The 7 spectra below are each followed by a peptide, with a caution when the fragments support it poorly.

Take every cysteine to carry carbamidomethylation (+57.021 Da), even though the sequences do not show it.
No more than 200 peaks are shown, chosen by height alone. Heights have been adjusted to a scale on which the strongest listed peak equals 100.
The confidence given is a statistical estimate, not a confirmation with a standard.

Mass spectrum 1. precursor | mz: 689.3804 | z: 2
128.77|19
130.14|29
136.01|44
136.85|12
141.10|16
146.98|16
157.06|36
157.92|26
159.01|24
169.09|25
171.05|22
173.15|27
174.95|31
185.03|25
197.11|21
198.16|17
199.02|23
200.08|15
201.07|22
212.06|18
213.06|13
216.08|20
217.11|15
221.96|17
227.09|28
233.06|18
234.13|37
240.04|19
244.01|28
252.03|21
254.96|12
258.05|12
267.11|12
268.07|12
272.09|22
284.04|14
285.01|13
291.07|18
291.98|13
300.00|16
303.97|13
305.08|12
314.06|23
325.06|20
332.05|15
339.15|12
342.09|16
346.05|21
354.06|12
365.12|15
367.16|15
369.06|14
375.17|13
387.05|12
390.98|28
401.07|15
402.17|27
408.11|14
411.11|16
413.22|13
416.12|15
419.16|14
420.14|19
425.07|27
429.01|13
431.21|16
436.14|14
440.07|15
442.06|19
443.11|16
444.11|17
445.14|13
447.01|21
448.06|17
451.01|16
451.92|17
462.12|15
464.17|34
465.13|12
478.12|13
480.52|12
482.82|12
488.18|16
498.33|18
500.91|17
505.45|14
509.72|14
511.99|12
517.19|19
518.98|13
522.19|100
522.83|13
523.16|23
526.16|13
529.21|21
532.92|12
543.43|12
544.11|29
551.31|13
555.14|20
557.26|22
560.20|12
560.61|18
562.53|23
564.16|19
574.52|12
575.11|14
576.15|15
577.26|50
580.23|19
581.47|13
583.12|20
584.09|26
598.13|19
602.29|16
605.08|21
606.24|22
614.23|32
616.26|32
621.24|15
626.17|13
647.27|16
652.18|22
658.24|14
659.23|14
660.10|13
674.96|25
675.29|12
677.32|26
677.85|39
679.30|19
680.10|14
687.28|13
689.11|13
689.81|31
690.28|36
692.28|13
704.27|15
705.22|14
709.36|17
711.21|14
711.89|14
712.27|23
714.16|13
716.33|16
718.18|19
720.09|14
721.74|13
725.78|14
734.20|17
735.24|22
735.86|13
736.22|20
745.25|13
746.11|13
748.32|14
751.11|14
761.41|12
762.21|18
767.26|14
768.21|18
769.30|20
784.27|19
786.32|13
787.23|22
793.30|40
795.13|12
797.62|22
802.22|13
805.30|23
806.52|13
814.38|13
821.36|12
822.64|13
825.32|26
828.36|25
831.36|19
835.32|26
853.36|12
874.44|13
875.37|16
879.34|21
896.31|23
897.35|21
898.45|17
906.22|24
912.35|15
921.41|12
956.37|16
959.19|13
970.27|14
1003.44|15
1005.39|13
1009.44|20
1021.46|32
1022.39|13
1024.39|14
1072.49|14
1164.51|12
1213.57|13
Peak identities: none
Top hit: no reliable match

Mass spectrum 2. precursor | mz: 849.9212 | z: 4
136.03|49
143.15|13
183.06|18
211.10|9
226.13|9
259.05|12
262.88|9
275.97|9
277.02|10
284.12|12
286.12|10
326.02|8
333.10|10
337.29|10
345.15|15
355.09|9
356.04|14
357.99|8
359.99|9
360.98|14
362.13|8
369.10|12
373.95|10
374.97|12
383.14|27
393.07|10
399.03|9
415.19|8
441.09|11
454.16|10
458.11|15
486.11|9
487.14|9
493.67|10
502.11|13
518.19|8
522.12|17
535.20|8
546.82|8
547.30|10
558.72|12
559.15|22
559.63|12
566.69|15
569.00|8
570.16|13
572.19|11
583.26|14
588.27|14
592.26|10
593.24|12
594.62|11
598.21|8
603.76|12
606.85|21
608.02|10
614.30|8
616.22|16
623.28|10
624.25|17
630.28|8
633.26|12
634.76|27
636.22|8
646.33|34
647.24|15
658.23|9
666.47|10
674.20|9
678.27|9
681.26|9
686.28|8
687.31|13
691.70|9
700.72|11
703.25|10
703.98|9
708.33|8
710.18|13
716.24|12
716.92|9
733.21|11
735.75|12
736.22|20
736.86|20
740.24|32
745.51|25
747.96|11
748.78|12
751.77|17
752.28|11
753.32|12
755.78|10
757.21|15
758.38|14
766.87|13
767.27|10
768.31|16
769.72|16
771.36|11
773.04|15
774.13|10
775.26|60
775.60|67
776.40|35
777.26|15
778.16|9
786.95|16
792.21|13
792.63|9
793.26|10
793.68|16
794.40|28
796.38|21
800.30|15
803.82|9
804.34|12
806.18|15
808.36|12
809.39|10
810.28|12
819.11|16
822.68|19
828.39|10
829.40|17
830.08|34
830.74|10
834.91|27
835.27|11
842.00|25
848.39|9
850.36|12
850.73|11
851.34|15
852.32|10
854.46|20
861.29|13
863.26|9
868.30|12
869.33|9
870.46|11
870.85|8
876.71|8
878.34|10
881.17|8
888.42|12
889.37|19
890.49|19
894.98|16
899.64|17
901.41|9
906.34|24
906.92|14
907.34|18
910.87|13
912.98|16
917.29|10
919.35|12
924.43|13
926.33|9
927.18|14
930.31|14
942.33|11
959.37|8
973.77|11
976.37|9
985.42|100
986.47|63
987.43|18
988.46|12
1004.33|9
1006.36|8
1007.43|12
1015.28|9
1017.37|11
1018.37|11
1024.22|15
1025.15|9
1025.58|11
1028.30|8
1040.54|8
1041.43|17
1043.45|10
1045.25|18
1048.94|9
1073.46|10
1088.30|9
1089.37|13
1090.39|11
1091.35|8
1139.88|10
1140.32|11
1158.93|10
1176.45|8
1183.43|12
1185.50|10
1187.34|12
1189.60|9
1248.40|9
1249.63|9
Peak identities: none
Top hit: no confident match

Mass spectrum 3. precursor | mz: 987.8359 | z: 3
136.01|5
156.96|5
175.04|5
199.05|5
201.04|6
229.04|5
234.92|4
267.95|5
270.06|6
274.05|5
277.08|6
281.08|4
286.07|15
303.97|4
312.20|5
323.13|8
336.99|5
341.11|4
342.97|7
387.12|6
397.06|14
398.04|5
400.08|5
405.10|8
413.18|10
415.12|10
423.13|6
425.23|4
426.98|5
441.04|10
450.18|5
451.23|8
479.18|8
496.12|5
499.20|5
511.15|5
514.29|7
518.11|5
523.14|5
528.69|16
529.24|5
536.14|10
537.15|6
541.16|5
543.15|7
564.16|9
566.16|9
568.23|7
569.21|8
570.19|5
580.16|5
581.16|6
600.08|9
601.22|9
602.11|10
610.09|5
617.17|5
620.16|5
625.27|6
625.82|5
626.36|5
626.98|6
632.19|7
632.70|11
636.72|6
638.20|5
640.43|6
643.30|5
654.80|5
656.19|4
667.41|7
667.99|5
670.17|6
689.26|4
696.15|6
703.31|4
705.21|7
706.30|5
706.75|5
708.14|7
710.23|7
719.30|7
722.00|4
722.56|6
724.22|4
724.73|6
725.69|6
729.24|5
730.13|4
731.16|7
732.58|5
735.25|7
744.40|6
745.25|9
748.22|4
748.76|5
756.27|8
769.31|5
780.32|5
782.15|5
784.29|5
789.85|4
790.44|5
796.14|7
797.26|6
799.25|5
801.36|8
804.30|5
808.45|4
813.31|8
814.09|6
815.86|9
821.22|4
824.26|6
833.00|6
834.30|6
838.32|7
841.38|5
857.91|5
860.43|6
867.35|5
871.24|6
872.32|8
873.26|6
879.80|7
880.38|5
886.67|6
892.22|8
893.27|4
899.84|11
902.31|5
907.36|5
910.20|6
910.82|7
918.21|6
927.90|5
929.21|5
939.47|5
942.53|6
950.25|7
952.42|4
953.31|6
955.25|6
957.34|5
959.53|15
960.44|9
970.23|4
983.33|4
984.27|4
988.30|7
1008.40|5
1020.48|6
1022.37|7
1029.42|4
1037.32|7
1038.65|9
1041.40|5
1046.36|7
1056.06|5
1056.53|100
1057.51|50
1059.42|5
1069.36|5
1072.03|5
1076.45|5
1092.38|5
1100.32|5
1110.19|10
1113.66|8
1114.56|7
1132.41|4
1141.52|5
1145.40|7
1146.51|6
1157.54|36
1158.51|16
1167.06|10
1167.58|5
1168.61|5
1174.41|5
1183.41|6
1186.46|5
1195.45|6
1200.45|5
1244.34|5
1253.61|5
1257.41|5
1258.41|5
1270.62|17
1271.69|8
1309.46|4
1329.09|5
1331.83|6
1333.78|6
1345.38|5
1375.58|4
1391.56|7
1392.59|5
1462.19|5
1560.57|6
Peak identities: y1 175.04; y4 514.29; y5 643.30; y6 744.40; y7 801.36; y9 959.53; y10 1056.53; y10++ 528.69; y11 1157.54; y12 1270.62; b3 303.97; b5 564.16; b10 1037.32; b11 1200.45; b3-H2O 286.07; a5 536.14; Y immonium 136.01; y9 13C 960.44; y10 13C 1057.51; y11 13C 1158.51; y12 13C 1271.69
Top hit: ESSFISNGNTYSGFSILTPSAGTELILR (prob. 90%)
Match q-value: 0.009 | From protein: Uncharacterized protein (Tery_1093, Q116W5) | Protein positions: 742-769 | Residues whose order the peaks leave open: E1-S3, F4-I5, S6-T10, S12-I16, S20-A21

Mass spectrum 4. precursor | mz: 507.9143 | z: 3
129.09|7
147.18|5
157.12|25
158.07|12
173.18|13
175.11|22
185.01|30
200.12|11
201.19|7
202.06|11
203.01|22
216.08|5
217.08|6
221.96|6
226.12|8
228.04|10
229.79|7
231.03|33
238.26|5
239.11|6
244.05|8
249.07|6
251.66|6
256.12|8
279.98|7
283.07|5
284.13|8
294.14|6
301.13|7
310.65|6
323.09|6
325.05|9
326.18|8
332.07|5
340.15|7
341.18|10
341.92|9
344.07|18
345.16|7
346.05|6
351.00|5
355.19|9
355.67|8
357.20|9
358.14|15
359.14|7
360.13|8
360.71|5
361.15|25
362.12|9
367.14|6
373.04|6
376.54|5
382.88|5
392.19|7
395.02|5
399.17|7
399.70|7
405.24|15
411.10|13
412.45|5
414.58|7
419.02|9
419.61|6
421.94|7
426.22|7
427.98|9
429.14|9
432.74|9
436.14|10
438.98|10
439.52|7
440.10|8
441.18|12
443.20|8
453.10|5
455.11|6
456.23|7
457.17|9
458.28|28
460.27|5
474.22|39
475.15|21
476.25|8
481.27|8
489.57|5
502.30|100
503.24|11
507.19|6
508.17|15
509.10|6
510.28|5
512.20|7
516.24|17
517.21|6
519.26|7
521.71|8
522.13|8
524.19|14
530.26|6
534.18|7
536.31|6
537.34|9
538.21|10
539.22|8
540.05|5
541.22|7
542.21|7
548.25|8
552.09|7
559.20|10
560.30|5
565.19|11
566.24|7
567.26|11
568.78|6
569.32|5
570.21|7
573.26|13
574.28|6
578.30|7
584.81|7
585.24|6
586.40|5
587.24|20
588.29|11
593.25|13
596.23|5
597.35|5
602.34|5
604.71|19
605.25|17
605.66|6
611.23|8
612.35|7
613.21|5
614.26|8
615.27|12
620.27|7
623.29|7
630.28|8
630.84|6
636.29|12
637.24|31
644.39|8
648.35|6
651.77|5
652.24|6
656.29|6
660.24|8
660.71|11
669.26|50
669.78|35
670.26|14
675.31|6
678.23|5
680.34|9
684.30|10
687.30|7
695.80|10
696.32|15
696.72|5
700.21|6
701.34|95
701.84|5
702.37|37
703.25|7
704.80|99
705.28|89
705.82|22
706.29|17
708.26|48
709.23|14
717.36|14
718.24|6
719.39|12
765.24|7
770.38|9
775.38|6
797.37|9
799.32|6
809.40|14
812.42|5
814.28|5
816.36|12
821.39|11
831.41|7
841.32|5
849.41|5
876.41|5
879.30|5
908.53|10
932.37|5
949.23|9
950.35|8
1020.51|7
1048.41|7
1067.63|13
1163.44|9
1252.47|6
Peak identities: y1 175.11; y5 516.24; y6 573.26; y7 660.24; y13++ 704.80; b3 361.15; b4 458.28; y1-H2O 157.12; b2-H2O 244.05; b4-NH3 441.18; prec-H2O+++ 502.30; y5 13C 517.21; y6 13C 574.28
Top hit: NFVPMCLSGVANGR (prob. 35%); or another sequence or form (prob. 65%)

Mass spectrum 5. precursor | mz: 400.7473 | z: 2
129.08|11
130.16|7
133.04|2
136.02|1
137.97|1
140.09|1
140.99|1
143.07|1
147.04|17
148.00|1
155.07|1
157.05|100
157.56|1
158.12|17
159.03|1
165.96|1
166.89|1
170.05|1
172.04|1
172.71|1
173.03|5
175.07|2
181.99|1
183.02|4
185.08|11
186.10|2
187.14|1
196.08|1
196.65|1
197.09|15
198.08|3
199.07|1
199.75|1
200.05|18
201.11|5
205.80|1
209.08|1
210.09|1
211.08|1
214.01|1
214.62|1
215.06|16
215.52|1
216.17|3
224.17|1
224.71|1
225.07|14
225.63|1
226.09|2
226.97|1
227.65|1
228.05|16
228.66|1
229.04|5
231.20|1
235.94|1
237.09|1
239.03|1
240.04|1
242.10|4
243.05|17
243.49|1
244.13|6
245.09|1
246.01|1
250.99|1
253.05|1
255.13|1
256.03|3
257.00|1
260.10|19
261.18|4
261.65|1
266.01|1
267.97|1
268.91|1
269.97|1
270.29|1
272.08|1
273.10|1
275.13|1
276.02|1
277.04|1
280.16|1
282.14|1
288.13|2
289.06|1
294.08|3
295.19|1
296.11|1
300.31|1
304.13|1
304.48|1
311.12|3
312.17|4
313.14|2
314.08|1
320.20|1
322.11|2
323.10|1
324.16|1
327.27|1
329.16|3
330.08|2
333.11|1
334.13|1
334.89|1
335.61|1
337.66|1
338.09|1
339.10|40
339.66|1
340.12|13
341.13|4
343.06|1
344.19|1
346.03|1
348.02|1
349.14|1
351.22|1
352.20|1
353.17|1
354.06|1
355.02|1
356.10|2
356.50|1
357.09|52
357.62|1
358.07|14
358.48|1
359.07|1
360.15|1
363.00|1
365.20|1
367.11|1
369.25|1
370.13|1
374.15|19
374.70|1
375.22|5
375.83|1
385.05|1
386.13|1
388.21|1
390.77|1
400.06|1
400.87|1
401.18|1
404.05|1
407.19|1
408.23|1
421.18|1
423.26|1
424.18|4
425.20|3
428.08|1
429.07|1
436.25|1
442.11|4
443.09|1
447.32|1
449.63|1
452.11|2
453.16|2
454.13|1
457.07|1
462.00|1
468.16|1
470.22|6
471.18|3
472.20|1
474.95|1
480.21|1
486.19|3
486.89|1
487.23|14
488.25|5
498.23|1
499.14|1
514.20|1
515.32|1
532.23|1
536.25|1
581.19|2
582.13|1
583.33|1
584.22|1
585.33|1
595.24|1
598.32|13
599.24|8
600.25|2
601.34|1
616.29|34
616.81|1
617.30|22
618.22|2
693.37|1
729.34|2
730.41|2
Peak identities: y1 147.04; y2 260.10; y3 374.15; y4 487.23; y5 616.29; b2 185.08; y1-H2O 129.08; y2-H2O 242.10; y2-NH3 243.05; y4-NH3 470.22; y5-H2O 598.32; a2 157.05; y4 13C 488.25
Top hit: AIEINIK (prob. 90%)
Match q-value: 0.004 | From protein: Anti-sigma factor antagonist (Tery_5017, Q10UZ5) | Protein positions: 2-8 | Residues whose order the peaks leave open: A1-I2

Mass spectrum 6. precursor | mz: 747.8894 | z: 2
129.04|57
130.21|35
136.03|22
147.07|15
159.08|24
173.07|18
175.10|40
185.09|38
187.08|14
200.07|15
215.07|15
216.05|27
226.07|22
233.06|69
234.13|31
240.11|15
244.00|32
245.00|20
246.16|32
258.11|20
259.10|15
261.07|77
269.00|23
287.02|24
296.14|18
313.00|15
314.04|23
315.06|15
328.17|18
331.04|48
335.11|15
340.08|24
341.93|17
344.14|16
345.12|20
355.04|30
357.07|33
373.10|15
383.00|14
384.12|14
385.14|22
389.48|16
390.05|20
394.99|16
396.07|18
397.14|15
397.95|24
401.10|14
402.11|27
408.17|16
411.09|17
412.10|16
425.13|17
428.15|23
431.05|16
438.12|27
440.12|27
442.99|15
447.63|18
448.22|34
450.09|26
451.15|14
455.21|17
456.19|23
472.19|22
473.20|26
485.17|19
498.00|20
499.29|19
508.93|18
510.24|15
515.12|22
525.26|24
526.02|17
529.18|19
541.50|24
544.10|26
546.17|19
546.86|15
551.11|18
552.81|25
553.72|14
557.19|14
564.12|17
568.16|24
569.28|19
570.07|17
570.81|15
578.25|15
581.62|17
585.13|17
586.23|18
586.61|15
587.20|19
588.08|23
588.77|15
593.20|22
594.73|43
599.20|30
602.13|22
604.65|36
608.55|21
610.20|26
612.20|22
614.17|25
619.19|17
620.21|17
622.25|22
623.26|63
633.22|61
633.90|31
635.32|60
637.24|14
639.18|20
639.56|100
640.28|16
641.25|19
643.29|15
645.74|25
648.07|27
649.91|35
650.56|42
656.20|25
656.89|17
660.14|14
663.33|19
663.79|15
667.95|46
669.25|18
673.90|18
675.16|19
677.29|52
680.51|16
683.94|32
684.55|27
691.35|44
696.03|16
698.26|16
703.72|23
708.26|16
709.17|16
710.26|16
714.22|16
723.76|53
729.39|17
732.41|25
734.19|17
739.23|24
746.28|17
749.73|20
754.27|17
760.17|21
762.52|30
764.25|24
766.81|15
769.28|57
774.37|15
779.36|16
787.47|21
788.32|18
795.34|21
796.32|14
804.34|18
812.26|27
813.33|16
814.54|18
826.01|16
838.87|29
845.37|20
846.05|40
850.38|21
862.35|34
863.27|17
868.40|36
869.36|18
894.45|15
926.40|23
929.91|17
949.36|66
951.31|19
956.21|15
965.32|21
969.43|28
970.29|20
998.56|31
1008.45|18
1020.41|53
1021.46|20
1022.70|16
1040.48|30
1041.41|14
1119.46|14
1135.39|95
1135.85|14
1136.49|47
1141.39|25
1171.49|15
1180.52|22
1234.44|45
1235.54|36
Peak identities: none
Top hit: none found

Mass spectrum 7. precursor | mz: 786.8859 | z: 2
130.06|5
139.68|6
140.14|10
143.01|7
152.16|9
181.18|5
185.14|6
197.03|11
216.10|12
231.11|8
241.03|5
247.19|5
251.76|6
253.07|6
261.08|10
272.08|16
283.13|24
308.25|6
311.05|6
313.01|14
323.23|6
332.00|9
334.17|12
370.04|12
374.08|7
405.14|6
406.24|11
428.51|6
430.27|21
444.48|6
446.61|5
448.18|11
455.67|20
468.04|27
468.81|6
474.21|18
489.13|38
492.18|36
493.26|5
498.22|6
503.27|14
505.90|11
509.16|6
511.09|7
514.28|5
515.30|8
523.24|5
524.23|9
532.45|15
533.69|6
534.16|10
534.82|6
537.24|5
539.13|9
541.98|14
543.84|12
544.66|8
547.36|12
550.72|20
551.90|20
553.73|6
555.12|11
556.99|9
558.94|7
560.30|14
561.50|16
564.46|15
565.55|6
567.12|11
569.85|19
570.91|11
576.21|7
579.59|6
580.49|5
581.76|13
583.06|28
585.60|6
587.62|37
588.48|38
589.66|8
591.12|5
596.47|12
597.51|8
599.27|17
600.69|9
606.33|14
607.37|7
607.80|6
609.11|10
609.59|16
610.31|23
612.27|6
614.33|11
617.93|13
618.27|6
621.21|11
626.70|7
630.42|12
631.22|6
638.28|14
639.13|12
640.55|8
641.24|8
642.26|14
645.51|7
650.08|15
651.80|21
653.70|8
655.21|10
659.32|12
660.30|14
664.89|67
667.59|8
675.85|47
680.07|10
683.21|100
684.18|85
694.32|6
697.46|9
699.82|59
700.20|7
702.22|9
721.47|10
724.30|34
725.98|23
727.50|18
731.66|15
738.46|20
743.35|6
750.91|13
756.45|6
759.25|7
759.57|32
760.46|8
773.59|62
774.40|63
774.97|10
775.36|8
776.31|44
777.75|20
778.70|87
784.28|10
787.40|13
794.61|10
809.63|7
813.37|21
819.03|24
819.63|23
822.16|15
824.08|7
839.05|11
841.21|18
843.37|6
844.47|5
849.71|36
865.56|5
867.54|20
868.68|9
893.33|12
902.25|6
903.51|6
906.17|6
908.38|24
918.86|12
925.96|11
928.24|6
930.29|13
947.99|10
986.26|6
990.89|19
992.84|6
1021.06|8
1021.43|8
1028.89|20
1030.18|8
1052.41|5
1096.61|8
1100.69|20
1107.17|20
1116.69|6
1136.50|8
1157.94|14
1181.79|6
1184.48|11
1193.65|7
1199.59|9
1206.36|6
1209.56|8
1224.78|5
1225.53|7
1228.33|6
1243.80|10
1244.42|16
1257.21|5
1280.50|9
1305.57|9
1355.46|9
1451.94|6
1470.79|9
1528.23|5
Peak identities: none
Top hit: no confident match

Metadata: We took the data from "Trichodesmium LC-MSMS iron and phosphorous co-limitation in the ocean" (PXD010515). The sample was obtained from Trichodesmium erythraeum IMS101. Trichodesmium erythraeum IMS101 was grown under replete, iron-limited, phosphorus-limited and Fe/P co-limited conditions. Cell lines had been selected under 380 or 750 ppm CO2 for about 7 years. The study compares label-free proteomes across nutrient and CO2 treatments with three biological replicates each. Experimental condition: strain: IMS101. The proteins underwent trypsin digestion. Spectra from Orbitrap Fusion. Fragments were measured at unit resolution, so match them within 0.5 m/z.